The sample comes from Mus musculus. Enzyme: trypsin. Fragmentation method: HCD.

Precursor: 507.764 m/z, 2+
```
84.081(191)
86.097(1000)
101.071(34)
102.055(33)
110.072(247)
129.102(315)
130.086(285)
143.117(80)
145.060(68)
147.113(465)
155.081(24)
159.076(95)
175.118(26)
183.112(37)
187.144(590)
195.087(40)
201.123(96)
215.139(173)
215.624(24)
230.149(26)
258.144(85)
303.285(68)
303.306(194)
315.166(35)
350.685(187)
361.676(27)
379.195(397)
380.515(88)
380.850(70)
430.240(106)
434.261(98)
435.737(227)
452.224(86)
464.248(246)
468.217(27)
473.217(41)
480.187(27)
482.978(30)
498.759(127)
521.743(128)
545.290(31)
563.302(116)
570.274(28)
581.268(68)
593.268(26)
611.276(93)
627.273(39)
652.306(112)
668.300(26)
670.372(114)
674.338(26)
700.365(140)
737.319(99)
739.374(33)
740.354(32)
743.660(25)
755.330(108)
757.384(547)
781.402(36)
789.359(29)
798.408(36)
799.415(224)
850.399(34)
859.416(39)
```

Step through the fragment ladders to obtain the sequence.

The 2+ precursor ion, m/z 507.764, has neutral mass 1013.513 Da.

Stepping through the y ions from the C-terminus, beginning from water plus a proton (19.018):
y1 147.113: +128.095 = K
y? 434.261: +287.148 = a gap that fits M + R (order open)
y? 563.302: +129.041 = E
y? 700.365: +137.063 = H
y? 757.384: +57.019 = G
From: last y ion; to: whole peptide (MH+); difference: 257.14 = a gap that fits E + K, or R + T (order open)

Starting from a proton (1.007), the b series reads from the N-terminus:
b2 145.060: +144.053 = a gap that fits G + S (order open)
b3 258.144: +113.084 = L/I
b4 315.166: +57.022 = G
b5 452.224: +137.058 = H
b6 581.268: +129.044 = E
b7 668.300: +87.032 = S
b8 755.330: +87.030 = S
Subtract the last b ion from the whole peptide (MH+, less water): 241.18 = a gap that fits K + L/I (order open)

Between the cleavages of b 755.330 and y 147.113, by the precursor mass: 113.08 = L/I

These singly charged ions give only part of the sequence: <144.053>LGHESSLK. Each L may be isoleucine.

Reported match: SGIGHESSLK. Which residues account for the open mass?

Gap 144.053 -> SG (144.053)
Calculated mass 1013.514 Da; observed 1013.513 Da.

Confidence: 99%
Matched peaks: 86.097 [L/I immonium] | 757.384 [y7] | 147.113 [y1] | 379.195 [y7++] | 129.102 [y1-H2O] | 130.086 [y1-NH3] | 110.072 [H immonium] | 464.248 [y9++] | 435.737 [y8++] | 84.081 [K-NH3 immonium] | 350.685 [y6++] | 700.365 [y6] | 498.759 [p-H2O++] | 563.302 [y5] | 755.330 [b8] | 737.319 [b8-H2O] | 434.261 [y4] | 201.123 [internal SL] | 452.224 [b5] | 258.144 [b3] | 145.060 [b2] | 581.268 [b6] | 195.087 [internal GH] | 183.112 [internal SL-H2O] | 315.166 [b4] | 850.399 [b9-H2O] | 102.055 [E immonium] | 739.374 [y7-H2O] | 740.354 [y7-NH3] | 545.290 [y5-H2O] | 230.149 [a3] | 668.300 [b7]